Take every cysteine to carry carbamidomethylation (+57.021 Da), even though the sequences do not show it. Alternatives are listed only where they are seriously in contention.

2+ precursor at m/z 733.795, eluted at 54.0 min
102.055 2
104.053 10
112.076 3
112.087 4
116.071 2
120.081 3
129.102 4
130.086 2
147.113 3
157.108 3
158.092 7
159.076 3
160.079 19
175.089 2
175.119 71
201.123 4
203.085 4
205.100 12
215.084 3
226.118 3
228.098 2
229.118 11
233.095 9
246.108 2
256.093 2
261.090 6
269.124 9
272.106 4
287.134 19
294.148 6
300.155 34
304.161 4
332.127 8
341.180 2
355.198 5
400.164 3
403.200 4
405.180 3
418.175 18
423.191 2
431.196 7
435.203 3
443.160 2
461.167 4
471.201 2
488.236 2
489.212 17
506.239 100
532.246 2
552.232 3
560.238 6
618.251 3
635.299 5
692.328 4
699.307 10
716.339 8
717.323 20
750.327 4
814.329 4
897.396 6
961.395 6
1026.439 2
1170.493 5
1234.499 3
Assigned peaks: [(147.113, "y1 +K"), (294.148, "y2 +M(+15.99)"), (423.191, "y3 +E"), (552.232, "y4 +E"), (699.307, "y5 +F"), (814.329, "y6 +D"), (961.395, "y7 +F"), (1234.499, "y10 +GSE"), (233.095, "b2 +MT"), (129.102, "y1-H2O"), (130.086, "y1-NH3"), (405.180, "y3-H2O"), (488.236, "y4-CH4SO"), (635.299, "y5-CH4SO"), (750.327, "y6-CH4SO"), (897.396, "y7-CH4SO"), (1026.439, "y8-CH4SO"), (1170.493, "y10-CH4SO"), (215.084, "b2-H2O"), (272.106, "b3-H2O"), (205.100, "a2"), (102.055, "immonium E"), (104.053, "immonium M"), (120.081, "immonium F")]
Ranked matches:
* MTGSEFDFEEM(+15.99)K, probability 99%
Elemental formula: C62H91N13O24S2
Theoretical neutral mass: 1465.5741 Da
Cleavages seen: 8 of 11
Source protein: Rab GDP dissociation inhibitor beta (GDI2, P50395)
Location: 424-435
Stretches of unproven order: M1-T2, G3-E5

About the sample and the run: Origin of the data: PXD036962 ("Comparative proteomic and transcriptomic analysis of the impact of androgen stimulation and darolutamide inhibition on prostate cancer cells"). The sample was obtained from Homo sapiens. Conditions of this sample: strain: VCaP; material: prostate cancer cell line. The proteins had been digested by trypsin. Acquisition details: instrument Q Exactive Plus, fragmentation HCD.